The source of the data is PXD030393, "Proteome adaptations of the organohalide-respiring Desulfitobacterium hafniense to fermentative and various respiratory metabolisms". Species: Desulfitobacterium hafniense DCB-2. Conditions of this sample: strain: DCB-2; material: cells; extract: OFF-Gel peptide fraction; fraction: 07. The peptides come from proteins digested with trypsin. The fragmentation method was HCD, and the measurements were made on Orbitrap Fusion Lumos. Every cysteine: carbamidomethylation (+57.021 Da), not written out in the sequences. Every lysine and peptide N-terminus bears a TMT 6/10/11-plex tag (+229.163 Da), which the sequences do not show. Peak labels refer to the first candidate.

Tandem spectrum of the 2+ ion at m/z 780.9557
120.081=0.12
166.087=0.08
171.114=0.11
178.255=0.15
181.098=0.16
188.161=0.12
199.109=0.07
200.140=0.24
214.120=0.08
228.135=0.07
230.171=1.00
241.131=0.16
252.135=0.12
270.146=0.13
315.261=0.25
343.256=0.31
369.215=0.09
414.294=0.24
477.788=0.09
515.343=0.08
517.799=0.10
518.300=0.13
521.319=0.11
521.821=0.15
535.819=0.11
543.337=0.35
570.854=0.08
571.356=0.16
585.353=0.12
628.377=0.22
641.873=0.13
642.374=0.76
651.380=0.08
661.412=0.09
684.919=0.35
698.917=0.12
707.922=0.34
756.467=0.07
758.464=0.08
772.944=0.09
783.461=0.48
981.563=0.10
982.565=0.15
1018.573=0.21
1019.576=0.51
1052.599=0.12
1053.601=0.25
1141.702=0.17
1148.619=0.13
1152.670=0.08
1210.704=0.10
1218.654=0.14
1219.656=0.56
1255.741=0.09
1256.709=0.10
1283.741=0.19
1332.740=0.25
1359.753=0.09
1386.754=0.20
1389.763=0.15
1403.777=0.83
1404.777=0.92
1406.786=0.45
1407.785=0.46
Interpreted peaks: 166.087 is y1, 1018.573 is y9, 1218.654 is y11, 343.256 is b1, 414.294 is b2, 543.337 is b3, 641.873 is b10^2, 783.461 is b5-NH3, 981.563 is b7-NH3, 1052.599 is b8-NH3, 315.261 is a1, 515.343 is a3, 120.081 is immonium F, 230.171 is whole tag
Best match: LAETRPTAVNLF [55%]; or other [45%]